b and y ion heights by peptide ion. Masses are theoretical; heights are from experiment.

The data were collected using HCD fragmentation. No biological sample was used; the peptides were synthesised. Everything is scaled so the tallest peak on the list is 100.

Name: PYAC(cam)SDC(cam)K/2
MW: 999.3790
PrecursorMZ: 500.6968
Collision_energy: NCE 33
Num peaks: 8
147.113 12 y1
261.123 40 b2
307.143 55 y2
332.160 13 b3
509.202 15 y4
669.233 15 y5
740.270 100 y6
903.333 72 y7

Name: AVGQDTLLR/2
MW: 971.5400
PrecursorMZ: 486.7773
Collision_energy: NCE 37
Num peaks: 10
171.113 23 b2
175.119 21 y1
228.134 2 b3
288.203 8 y2
401.287 6 y3
502.335 35 y4
617.362 29 y5
745.420 9 y6
802.442 100 y7
901.510 2 y8

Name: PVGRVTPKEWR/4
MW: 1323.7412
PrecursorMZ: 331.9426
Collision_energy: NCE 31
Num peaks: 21
175.119 41 y1
197.128 4 b2
205.629 7 b4++
255.163 5 b5++
305.687 31 b6++
309.672 2 y4++
322.191 2 b9+++
354.214 3 b7++
358.198 16 y5++
361.198 100 y2
376.881 14 y9+++
408.722 2 y6++
409.903 42 y10+++
490.241 80 y3
509.319 2 b5
536.307 1 y8++
564.817 21 y9++
610.367 10 b6
618.336 25 y4
715.389 16 y5
816.436 1 y6

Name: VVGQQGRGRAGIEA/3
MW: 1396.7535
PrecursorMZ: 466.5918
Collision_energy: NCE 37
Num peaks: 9
199.144 5 b2
219.098 1 y2
443.746 1 y9++
460.240 1 y5
507.776 2 y10++
571.805 3 y11++
600.316 100 y12++
649.850 44 y13++
673.363 3 y7

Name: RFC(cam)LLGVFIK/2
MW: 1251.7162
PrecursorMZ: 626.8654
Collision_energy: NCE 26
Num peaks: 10
147.113 56 y1
260.197 36 y2
407.265 25 y3
423.736 22 b7++
497.271 10 b8++
553.813 6 b9++
747.397 10 b6
846.465 77 b7
993.534 100 b8
1106.618 70 b9

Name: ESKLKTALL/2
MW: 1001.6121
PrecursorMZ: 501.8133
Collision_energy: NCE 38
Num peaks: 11
132.102 100 y1
217.082 10 b2
245.186 67 y2
345.177 5 b3
458.261 23 b4
545.366 34 y5
586.356 9 b5
658.450 28 y6
758.441 18 b7
786.545 14 y7
871.525 10 b8

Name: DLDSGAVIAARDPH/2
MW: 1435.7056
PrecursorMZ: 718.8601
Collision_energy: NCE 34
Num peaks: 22
156.077 93 y1
229.118 32 b2
253.130 100 y2
344.145 16 b3
368.156 3 y3
390.212 6 y7++
431.177 5 b4
488.199 10 b5
524.258 5 y4
547.291 4 y11++
559.236 26 b6
595.295 23 y5
658.304 9 b7
666.332 60 y6
779.416 79 y7
878.484 45 y8
949.521 19 y9
1006.543 24 y10
1093.575 25 y11
1184.591 82 b12
1208.602 21 y12
1281.643 5 b13

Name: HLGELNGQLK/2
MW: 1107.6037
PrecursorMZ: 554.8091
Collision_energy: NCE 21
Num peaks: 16
147.113 7 y1
251.150 84 b2
260.197 8 y2
308.172 3 b3
425.214 3 b8++
437.214 5 b4
445.277 3 y4
486.280 6 y9++
550.298 3 b5
559.320 4 y5
672.404 7 y6
801.446 4 y7
849.421 9 b8
858.468 100 y8
962.505 9 b9
971.552 24 y9

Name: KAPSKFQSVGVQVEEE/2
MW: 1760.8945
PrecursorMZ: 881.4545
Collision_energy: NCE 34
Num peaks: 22
148.060 94 y1
200.139 100 b2
277.103 36 y2
297.192 6 b3
384.224 58 b4
406.146 18 y3
487.277 6 b9++
505.214 9 y4
512.319 24 b5
515.788 9 b10++
565.322 18 b11++
629.351 30 b12++
633.273 9 y5
659.388 18 b6
678.885 9 b13++
787.446 24 b7
874.478 18 b8
973.547 33 b9
1030.568 21 b10
1129.636 48 b11
1257.695 21 b12
1356.763 6 b13

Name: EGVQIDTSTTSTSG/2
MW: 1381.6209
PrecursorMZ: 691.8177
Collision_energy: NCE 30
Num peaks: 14
163.071 100 y2
187.071 32 b2
264.119 28 y3
286.140 17 b3
351.151 7 y4
414.198 45 b4
452.199 6 y5
527.282 29 b5
553.246 5 y6
642.309 14 b6
743.357 16 b7
830.389 8 b8
931.437 10 b9
1032.484 6 b10

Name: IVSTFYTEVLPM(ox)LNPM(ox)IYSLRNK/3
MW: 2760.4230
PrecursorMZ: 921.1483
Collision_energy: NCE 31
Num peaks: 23
147.113 3 y1
213.160 70 b2
261.156 9 y2
300.192 13 b3
401.239 7 b4
417.257 7 y3
569.308 18 y9++
617.373 18 y5
780.436 21 y6
804.915 100 y13++
861.458 30 y14++
893.520 13 y7
910.992 6 y15++
941.461 13 b8
975.513 9 y16++
1026.037 18 y17++
1107.568 19 y18++
1137.609 57 y9
1251.651 18 y10
1275.143 9 y21++
1364.735 12 y11
1608.824 43 y13
1721.882 6 b15

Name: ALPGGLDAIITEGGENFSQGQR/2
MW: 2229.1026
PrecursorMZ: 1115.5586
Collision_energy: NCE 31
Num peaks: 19
175.119 12 y1
360.199 9 y3
396.224 3 b5
575.290 13 y5
624.335 45 b7
695.372 20 b8
722.358 4 y6
808.456 12 b9
836.401 16 y7
965.444 3 y8
1022.465 13 y9
1023.498 46 y20++
1079.486 57 y10
1208.529 39 y11
1309.577 93 y12
1422.661 100 y13
1535.745 28 y14
1606.782 18 y15
1721.809 16 y16

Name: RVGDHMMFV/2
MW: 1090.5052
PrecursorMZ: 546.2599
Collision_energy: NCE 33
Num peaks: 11
118.086 3 y1
265.155 23 y2
283.146 82 b5++
348.666 90 b6++
396.195 1 y3
414.186 28 b7++
428.225 31 b4
487.720 5 b8++
565.284 100 b5
696.325 29 b6
827.365 19 b7